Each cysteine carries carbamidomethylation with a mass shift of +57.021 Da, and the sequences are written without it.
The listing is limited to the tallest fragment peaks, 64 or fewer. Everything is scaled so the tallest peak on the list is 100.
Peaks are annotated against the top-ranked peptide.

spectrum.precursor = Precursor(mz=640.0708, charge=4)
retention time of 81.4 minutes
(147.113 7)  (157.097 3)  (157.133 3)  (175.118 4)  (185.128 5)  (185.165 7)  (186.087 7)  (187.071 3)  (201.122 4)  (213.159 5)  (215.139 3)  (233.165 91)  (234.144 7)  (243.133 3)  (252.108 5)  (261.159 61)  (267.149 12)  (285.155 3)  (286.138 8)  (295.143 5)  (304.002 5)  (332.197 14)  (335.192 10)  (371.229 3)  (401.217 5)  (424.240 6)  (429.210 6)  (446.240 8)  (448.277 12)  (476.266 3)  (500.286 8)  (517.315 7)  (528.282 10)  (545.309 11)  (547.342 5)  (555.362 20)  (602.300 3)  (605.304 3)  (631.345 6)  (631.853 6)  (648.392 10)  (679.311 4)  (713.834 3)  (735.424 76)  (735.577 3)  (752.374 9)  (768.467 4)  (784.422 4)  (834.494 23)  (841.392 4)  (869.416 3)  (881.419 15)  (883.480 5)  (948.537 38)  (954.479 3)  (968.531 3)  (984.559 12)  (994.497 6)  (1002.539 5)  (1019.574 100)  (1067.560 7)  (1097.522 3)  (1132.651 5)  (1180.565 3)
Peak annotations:
147.113	y1
252.108	b2
476.266	y8-NH3 2+
679.311	b6
713.834	b12 2+
784.422	y6
968.531	y8
Candidate sequences: {"NHLNAEPQHFTHYAIYDFIVK": "fairly high"}
Mods: none
Backbone bonds with an ion: 6 of 20
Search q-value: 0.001
Measured neutral mass: 2556.254 Da
Order taken from the database: N1-H2, L3-E6, P7-H12, A14-I15, Y16-V20
Another precursor seems to contribute: FLANVSTVLTSK, charge 2, m/z 640.37; its peaks: y2 234.144, b2 261.159, b3 332.197, y3 335.192, b4 446.240, y4 448.277, b5 545.309, y5 547.342, y6 648.392, y7 735.424, y8 834.494, y9 948.537, y10 1019.574, y11 1132.651

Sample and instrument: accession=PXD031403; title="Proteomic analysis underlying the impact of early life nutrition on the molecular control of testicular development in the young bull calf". Biological source: Bos taurus. Experimental condition: material: testes parenchyma. Digestion was done with trypsin. Fragmentation: HCD; instrument: Q Exactive.